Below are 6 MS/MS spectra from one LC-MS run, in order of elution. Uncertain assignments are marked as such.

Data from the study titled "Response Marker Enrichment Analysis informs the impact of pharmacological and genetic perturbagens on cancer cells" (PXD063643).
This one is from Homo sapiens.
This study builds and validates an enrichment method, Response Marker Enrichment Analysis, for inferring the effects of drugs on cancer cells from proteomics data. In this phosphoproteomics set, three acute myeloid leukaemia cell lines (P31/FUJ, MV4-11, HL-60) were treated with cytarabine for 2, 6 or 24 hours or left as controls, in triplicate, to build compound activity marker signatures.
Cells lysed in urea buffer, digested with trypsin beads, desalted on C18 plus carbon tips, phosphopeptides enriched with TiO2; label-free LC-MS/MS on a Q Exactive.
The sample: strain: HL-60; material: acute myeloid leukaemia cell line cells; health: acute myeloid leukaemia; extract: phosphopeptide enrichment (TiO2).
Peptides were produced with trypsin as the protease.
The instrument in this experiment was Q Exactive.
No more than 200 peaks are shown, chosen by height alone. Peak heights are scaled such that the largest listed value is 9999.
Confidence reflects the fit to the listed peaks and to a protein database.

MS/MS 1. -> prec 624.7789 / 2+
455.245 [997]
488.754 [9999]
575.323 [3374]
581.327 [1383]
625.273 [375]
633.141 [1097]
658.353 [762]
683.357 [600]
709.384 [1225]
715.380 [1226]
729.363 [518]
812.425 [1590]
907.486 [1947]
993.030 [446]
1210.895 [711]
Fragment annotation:
| m/z | ion |
|---|---|
| 581.327 | y5 |
| 709.384 | y6 |
| 907.486 | y8 |
| 488.754 | y9-H3PO4++ |
Putative IDs:
  SSS(ph)PTQYGLTK	80%

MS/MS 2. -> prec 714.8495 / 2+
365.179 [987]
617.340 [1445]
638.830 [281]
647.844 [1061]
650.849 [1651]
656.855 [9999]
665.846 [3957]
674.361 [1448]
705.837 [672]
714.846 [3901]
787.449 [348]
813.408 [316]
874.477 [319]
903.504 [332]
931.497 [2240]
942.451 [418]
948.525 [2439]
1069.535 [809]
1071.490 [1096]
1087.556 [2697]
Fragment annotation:
| m/z | ion |
|---|---|
| 674.361 | b5 |
| 787.449 | b6 |
| 874.477 | b7 |
| 931.497 | b8 |
| 1087.556 | b10-H3PO4 |
| 903.504 | a8 |
| 705.837 | parent-H2O++ |
| 714.846 | parent++ |
Putative IDs:
  RFIQELSGSS(ph)PK	65%
  RFIQELSGS(ph)SPK	20%
The fragments leave the site open.

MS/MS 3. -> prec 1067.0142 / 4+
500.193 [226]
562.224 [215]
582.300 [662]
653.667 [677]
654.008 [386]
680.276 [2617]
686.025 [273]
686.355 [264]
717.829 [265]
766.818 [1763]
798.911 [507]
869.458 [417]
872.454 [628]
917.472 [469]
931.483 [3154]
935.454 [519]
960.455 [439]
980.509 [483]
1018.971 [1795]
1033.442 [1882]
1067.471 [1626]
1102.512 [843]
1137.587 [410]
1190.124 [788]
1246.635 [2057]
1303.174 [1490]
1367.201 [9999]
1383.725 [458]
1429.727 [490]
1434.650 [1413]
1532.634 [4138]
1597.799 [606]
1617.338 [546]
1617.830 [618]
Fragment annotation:
| m/z | ion |
|---|---|
| 680.276 | y6 |
| 1033.442 | y9 |
| 1532.634 | y14 |
| 766.818 | y14++ |
| 960.455 | b8 |
| 1102.512 | b10 |
| 798.911 | b15++ |
| 931.483 | b18++ |
| 653.667 | b19+++ |
| 686.025 | b20+++ |
| 1246.635 | b24++ |
| 1303.174 | b25++ |
| 1367.201 | b26++ |
| 582.300 | y6-H3PO4 |
| 935.454 | y9-H3PO4 |
| 1434.650 | y14-H3PO4 |
| 717.829 | y14-H3PO4++ |
| 686.355 | b20+++ M+1 |
Putative IDs:
  VHEPPREDAAPTKPAPPAPPPPQNLQPESDAPQQPGSS(ph)PR	70%
  VHEPPREDAAPTKPAPPAPPPPQNLQPESDAPQQPGS(ph)SPR	20%
The fragments leave the site open.

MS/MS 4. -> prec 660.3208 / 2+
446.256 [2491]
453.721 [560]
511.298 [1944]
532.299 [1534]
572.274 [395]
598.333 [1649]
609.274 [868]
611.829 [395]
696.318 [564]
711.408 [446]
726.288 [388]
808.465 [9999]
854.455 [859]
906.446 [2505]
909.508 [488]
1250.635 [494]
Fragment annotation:
| m/z | ion |
|---|---|
| 609.274 | y5 |
| 696.318 | y6 |
| 906.446 | y8 |
| 453.721 | y8++ |
| 511.298 | y5-H3PO4 |
| 598.333 | y6-H3PO4 |
| 711.408 | y7-H3PO4 |
| 808.465 | y8-H3PO4 |
| 909.508 | y9-H3PO4 |
| 532.299 | y11-H3PO4++ |
| 572.274 | y11-H2O++ |
Putative IDs:
  ASPGTPLSPGS(ph)LR	98%
Modifications: phosphorylation on S11; Formula: C53H91N16O21P; Monoisotopic mass: 1318.6282 Da

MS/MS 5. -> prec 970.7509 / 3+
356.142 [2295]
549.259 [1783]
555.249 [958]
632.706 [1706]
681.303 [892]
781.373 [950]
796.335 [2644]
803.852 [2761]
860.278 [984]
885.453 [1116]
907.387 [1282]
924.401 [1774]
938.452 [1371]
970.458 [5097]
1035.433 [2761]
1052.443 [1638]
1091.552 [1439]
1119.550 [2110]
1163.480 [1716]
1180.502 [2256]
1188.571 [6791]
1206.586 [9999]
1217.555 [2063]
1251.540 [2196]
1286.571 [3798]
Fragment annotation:
| m/z | ion |
|---|---|
| 681.303 | y5 |
| 796.335 | y6 |
| 924.401 | y7 |
| 1052.443 | y8 |
| 1180.502 | y9 |
| 1251.540 | y10 |
| 803.852 | y13++ |
| 1217.555 | b11 |
| 1035.433 | y8-NH3 |
| 1163.480 | y9-NH3 |
| 1119.550 | b11-H3PO4 |
| 1206.586 | b12-H3PO4 |
| 1286.571 | b12-H2O |
| 781.373 | b15-H3PO4++ |
| 356.142 | int PEE |
Putative IDs:
  SFGTRPLS(ph)SGFSPEEAQQQDEEFEK	25%
  SFGTRPLSS(ph)GFSPEEAQQQDEEFEK	25%
  S(ph)FGTRPLSSGFSPEEAQQQDEEFEK	20%
  SFGT(ph)RPLSSGFSPEEAQQQDEEFEK	15%
The fragments leave the site open.

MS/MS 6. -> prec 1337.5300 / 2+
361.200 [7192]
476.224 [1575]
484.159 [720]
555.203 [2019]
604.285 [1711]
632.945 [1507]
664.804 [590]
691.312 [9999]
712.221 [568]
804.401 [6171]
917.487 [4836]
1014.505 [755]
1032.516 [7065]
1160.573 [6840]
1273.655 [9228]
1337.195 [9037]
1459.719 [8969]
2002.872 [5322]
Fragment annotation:
| m/z | ion |
|---|---|
| 361.200 | y2 |
| 476.224 | y3 |
| 604.285 | y4 |
| 691.312 | y5 |
| 804.401 | y6 |
| 917.487 | y7 |
| 1032.516 | y8 |
| 1160.573 | y9 |
| 1273.655 | y10 |
| 1459.719 | y12 |
| 1014.505 | y8-H2O |
| 2002.872 | y17-H3PO4 |
| 555.203 | b5-H2O |
Putative IDs:
  EEENADS(ph)DDEGELQDLLSQDWR as its M+1 isotope	90%
Modifications: phosphorylation on S7; Formula: C105H158N29O51P; Monoisotopic mass: 2672.0399 Da